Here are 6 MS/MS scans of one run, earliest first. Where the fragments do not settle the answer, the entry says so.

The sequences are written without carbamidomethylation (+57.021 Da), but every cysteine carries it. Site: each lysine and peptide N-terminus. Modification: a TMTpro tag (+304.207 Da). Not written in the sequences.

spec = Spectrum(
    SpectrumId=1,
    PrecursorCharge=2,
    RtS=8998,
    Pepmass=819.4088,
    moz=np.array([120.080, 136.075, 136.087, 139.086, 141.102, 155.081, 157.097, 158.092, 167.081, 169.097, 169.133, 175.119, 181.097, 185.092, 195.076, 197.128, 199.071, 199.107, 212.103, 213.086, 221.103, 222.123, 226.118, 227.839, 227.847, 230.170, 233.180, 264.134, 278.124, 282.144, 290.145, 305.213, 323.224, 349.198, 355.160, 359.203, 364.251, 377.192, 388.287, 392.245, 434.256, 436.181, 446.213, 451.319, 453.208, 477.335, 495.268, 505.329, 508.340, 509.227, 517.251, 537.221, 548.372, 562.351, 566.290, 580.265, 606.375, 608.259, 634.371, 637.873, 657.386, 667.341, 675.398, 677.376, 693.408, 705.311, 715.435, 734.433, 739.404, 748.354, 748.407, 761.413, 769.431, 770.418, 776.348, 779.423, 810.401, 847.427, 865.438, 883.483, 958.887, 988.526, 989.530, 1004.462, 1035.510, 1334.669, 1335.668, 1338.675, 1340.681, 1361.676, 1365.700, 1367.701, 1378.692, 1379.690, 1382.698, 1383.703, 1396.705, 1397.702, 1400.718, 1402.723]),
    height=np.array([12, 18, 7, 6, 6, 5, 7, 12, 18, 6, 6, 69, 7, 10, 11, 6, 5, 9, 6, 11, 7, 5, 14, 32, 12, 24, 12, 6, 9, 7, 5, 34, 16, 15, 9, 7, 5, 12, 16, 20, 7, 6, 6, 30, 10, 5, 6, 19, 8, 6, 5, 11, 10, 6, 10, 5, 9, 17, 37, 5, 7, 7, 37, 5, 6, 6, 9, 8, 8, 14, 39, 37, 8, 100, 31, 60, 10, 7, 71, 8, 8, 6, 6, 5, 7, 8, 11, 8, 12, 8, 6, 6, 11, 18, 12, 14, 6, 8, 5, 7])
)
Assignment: SITS[+79.9663]PTTLYDR
Certainty: firm, 98%
Explained peaks:
m/z 136.075: Imm-Y
m/z 158.092: y1-NH3
m/z 175.119: y1
m/z 290.145: y2
m/z 305.213: cleaved tag
m/z 364.251: a1
m/z 392.245: b1
m/z 436.181: y3-NH3
m/z 453.208: y3
m/z 477.335: a2
m/z 505.329: b2
m/z 566.290: y4
m/z 606.375: b3
m/z 667.341: y5
m/z 675.398: b4-H3PO4
m/z 770.418: p-H3PO4^2
m/z 810.401: p-H2O^2
m/z 847.427: y7-H2O
m/z 865.438: y7
m/z 1035.510: y9-H3PO4

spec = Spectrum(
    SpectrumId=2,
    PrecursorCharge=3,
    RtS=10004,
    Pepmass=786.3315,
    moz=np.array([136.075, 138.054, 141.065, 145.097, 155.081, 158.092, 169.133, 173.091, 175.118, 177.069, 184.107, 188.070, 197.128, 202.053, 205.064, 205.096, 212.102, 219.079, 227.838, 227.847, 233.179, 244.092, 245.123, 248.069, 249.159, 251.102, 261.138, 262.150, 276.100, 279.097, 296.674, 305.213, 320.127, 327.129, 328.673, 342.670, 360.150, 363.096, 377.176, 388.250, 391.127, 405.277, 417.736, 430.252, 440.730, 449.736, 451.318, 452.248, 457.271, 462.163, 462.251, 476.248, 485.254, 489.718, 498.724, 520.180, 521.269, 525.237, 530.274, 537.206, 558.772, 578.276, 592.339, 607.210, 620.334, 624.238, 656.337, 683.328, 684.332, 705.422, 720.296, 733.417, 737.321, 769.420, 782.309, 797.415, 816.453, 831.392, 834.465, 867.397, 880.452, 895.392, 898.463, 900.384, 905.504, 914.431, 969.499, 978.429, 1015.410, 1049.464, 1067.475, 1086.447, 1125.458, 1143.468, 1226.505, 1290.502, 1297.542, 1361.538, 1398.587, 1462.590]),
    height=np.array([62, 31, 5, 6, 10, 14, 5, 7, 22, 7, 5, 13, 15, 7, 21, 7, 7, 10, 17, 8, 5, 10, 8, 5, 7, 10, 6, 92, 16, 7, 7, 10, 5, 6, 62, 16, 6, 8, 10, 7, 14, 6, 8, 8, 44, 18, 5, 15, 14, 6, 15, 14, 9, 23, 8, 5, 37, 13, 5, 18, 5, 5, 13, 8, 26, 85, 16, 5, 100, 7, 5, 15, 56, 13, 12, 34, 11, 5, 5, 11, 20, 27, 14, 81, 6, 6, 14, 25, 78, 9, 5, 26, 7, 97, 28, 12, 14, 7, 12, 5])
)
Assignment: M[+15.9949]S[+79.9663]YLTAM[+15.9949]GADYLSCDSR
Certainty: firm, 99%
Explained peaks:
m/z 136.075: Imm-Y
m/z 145.097: int TA-CO
m/z 155.081: int TA-H2O
m/z 158.092: y1-NH3
m/z 173.091: int TA
m/z 175.118: y1
m/z 177.069: int M[+15.9949]G-CO
m/z 205.064: int M[+15.9949]G
m/z 219.079: int AM[+15.9949]
m/z 244.092: int GAD
m/z 245.123: y2-NH3
m/z 248.069: int SC
m/z 251.102: int DY-CO
m/z 262.150: y2
m/z 276.100: int AM[+15.9949]G
m/z 279.097: int DY
m/z 305.213: cleaved tag
m/z 320.127: int TAM[+15.9949]
m/z 360.150: y3-NH3
m/z 363.096: int SCD
m/z 377.176: y3
m/z 391.127: int M[+15.9949]GAD
m/z 452.248: b1
m/z 520.180: y4-NH3
m/z 521.269: b2-H3PO4
m/z 537.206: y4
m/z 607.210: y5-NH3
m/z 624.238: y5
m/z 684.332: b3-H3PO4
m/z 720.296: y6-NH3
m/z 737.321: y6
m/z 782.309: b3
m/z 797.415: b4-H3PO4
m/z 831.392: b4-CH4SO
m/z 867.397: a4
m/z 895.392: b4
m/z 898.463: b5-H3PO4
m/z 900.384: y7
m/z 969.499: b6-H3PO4
m/z 978.429: b5-H2O
m/z 1015.410: y8
m/z 1049.464: b6-H2O
m/z 1067.475: b6
m/z 1086.447: y9
m/z 1125.458: y10-H2O
m/z 1143.468: y10
m/z 1226.505: y11-CH4SO
m/z 1290.502: y11
m/z 1297.542: y12-CH4SO
m/z 1361.538: y12
m/z 1398.587: y13-CH4SO
m/z 1462.590: y13

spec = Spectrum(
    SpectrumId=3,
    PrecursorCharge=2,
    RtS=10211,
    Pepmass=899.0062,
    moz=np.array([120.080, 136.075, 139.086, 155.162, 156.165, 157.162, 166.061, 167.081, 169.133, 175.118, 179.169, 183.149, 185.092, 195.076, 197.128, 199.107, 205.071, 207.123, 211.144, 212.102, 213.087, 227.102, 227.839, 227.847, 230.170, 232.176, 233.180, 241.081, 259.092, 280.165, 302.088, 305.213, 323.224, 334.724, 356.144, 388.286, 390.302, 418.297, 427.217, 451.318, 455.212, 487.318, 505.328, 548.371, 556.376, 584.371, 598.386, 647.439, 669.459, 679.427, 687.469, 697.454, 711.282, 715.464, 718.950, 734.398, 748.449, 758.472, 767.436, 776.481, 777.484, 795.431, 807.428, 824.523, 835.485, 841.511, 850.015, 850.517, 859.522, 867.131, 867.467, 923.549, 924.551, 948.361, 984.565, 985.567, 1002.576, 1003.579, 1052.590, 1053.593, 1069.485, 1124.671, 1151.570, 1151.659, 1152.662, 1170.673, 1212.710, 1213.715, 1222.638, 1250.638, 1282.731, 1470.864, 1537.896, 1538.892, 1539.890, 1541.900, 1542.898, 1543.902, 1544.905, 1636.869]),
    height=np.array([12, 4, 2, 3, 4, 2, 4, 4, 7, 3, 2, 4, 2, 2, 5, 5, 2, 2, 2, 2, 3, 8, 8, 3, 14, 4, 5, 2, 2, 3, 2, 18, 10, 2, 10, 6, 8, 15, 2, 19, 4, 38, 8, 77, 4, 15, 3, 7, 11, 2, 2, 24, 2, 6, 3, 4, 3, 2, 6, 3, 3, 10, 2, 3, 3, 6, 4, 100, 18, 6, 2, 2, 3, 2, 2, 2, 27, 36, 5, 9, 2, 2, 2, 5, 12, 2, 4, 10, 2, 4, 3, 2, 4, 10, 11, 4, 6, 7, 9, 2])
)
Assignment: LS[+79.9663]PIPEEVPK
Certainty: firm, 99%
Explained peaks:
m/z 305.213: cleaved tag
m/z 356.144: int PEE
m/z 390.302: a1
m/z 418.297: b1
m/z 451.318: y1
m/z 455.212: int PEEV
m/z 487.318: b2-H3PO4
m/z 548.371: y2
m/z 584.371: b3-H3PO4
m/z 647.439: y3
m/z 697.454: b4-H3PO4
m/z 758.472: y4-H2O
m/z 767.436: a4
m/z 776.481: y4
m/z 777.484: y4 isotope
m/z 795.431: b4
m/z 850.015: p-H3PO4^2
m/z 923.549: b6-H3PO4
m/z 984.565: y6-H2O
m/z 1002.576: y6
m/z 1052.590: b7-H3PO4
m/z 1151.659: b8-H3PO4
m/z 1212.710: y8

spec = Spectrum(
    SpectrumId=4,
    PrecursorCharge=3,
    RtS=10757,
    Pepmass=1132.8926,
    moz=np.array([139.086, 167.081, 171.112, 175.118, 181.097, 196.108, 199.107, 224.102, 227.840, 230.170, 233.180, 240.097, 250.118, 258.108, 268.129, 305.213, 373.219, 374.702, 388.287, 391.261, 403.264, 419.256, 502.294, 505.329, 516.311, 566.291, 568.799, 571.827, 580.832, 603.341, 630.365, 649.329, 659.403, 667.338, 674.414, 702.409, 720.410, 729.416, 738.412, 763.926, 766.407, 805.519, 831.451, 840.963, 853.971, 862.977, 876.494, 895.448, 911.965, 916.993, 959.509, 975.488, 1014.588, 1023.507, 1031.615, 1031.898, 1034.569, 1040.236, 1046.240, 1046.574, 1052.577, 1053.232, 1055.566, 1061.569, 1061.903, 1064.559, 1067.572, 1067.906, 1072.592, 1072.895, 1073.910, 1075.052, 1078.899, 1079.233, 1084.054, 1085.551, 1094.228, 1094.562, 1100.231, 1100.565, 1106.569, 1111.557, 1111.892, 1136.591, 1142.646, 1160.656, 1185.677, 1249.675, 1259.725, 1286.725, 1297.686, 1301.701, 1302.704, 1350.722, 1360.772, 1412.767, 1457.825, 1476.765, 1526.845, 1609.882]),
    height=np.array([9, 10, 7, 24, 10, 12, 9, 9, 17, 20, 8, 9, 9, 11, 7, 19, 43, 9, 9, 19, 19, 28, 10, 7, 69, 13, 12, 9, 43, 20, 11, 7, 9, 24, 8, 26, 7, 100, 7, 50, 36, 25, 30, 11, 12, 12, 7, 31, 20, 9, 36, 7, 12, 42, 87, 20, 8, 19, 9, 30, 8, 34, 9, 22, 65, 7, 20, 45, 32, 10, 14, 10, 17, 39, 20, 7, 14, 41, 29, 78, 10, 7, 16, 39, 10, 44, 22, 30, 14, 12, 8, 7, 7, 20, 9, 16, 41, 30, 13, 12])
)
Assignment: NM[+15.9949]TVEQLLTGS[+79.9663]PTS[+79.9663]PTVEPEKPTR
Certainty: firm, 98%
Explained peaks:
m/z 171.112: int PT-CO
m/z 175.118: y1
m/z 181.097: int PT-H2O
m/z 199.107: int PT
m/z 240.097: int EQ-H2O
m/z 258.108: int EQ
m/z 305.213: cleaved tag
m/z 373.219: y3
m/z 391.261: a1
m/z 403.264: y4^2
m/z 419.256: b1
m/z 502.294: b2-CH4SO
m/z 516.311: y6^2
m/z 566.291: b2
m/z 571.827: y7-H2O^2
m/z 580.832: y7^2
m/z 603.341: b3-CH4SO
m/z 630.365: y8^2
m/z 649.329: b3-H2O
m/z 659.403: int PEK
m/z 667.338: b3
m/z 702.409: b4-CH4SO
m/z 720.410: y10-H2O^2
m/z 729.416: y10^2
m/z 738.412: a4
m/z 763.926: y11-H3PO4^2
m/z 766.407: b4
m/z 805.519: y4
m/z 831.451: b5-CH4SO
m/z 862.977: y13-H3PO4^2
m/z 895.448: b5
m/z 911.965: y13^2
m/z 959.509: b6-CH4SO
m/z 1014.588: y6-NH3
m/z 1023.507: b6
m/z 1031.615: y6
m/z 1072.592: b7-CH4SO
m/z 1100.231: p-H3PO4^3
m/z 1100.565: p-H3PO4^3 isotope
m/z 1111.557: p-CH4SO^3
m/z 1111.892: p-CH4SO^3 isotope
m/z 1136.591: b7
m/z 1142.646: y7-H2O
m/z 1160.656: y7
m/z 1185.677: b8-CH4SO
m/z 1249.675: b8
m/z 1259.725: y8
m/z 1286.725: b9-CH4SO
m/z 1350.722: b9
m/z 1360.772: y9
m/z 1457.825: y10
m/z 1476.765: b11-H3PO4
m/z 1526.845: y11-H3PO4

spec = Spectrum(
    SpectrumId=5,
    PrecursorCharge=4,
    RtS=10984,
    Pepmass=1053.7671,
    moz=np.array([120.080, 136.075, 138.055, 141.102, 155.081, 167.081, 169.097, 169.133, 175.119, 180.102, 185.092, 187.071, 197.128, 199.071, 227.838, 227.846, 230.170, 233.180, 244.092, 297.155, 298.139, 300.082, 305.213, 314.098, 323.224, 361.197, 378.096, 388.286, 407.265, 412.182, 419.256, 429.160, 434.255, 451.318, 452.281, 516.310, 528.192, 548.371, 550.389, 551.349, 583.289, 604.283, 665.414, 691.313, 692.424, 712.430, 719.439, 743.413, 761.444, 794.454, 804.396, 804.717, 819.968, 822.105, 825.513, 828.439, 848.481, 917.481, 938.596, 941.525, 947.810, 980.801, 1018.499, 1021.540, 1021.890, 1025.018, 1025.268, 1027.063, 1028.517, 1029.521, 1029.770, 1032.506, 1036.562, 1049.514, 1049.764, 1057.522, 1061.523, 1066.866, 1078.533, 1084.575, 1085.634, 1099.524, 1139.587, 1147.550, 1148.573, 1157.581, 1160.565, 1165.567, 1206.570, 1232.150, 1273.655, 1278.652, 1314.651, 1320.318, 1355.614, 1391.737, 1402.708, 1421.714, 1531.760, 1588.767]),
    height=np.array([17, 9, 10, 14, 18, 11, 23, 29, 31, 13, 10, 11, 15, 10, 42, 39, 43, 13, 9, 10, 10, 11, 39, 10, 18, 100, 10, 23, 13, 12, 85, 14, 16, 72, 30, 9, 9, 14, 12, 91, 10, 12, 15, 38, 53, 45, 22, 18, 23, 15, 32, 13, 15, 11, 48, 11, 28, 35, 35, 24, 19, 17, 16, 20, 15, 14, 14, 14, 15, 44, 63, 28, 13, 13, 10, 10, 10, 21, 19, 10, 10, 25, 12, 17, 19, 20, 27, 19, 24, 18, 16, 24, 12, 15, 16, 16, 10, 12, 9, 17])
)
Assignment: ELQKKEEENADS[+79.9663]DDEGELQDLLSQDWR
Certainty: good, 90%
Explained peaks:
m/z 175.119: y1
m/z 305.213: cleaved tag
m/z 361.197: y2
m/z 434.255: b1
m/z 604.283: y4
m/z 691.313: y5
m/z 804.396: y6
m/z 917.481: y7
m/z 1032.506: y8
m/z 1049.514: p-NH3^4
m/z 1049.764: p-NH3^4 isotope
m/z 1160.565: y9
m/z 1273.655: y10
m/z 1588.767: y13

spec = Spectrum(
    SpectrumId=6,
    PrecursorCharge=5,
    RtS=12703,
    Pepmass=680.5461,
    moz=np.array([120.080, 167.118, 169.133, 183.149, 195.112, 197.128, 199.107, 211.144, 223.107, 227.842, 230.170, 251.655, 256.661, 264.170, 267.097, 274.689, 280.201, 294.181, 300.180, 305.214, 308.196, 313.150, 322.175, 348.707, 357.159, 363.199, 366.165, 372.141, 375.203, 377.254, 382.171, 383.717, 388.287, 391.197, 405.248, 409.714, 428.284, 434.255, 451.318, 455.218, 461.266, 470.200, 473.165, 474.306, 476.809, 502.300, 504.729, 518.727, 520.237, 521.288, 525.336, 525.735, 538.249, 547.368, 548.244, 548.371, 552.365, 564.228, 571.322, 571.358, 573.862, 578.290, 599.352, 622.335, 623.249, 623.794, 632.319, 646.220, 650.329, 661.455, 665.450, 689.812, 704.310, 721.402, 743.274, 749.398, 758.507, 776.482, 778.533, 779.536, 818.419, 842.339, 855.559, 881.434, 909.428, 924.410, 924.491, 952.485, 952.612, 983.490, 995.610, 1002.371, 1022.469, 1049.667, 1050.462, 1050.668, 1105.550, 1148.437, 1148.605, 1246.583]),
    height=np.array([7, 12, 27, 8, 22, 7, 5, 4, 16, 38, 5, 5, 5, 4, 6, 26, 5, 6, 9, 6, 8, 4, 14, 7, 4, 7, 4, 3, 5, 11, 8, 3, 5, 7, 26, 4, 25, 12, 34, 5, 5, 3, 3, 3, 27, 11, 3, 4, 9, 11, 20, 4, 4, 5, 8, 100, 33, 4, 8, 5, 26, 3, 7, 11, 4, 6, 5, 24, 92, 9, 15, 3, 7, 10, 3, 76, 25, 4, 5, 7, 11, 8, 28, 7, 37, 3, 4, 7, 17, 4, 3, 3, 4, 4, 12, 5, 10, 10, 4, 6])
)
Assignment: ESEVCPVPTNS[+79.9663]PS[+79.9663]PPPLPPPPPLPK
Certainty: fair, 75%
Runners-up: ESEVCPVPT[+79.9663]NS[+79.9663]PSPPPLPPPPPLPK, speculative, 15%; ESEVCPVPT[+79.9663]NSPS[+79.9663]PPPLPPPPPLPK, speculative, 10%
These differ only in where the modification sits.
Explained peaks, taking the likeliest candidate:
m/z 167.118: int PP-CO
m/z 169.133: int PV-CO
m/z 183.149: int PL-CO
m/z 195.112: int PP
m/z 197.128: int PV
m/z 199.107: int PT
m/z 211.144: int PL
m/z 274.689: y2^2
m/z 294.181: int PVP
m/z 305.214: cleaved tag
m/z 308.196: int PPL
m/z 313.150: int PTN
m/z 357.159: int VCP
m/z 405.248: int PPPL
m/z 428.284: y5^2
m/z 434.255: b1
m/z 451.318: y1
m/z 476.809: y6^2
m/z 502.300: int PPPLP
m/z 521.288: b2
m/z 525.336: y7^2
m/z 548.371: y2
m/z 573.862: y8^2
m/z 599.352: int PPPLPP
m/z 622.335: a3
m/z 632.319: b3-H2O
m/z 650.329: b3
m/z 661.455: y3
m/z 721.402: a4
m/z 749.398: b4
m/z 758.507: y4
m/z 855.559: y5
m/z 881.434: a5
m/z 909.428: b5
m/z 952.612: y6
m/z 1049.667: y7
m/z 1050.668: y7 isotope
m/z 1105.550: b7

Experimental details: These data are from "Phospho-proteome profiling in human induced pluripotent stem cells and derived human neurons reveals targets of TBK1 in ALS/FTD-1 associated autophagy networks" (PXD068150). Sample species: Homo sapiens. Sample details: method: TMTpro 18-plex, Orbitrap HCD MS2. The digesting enzyme was trypsin. Fragmentation = HCD.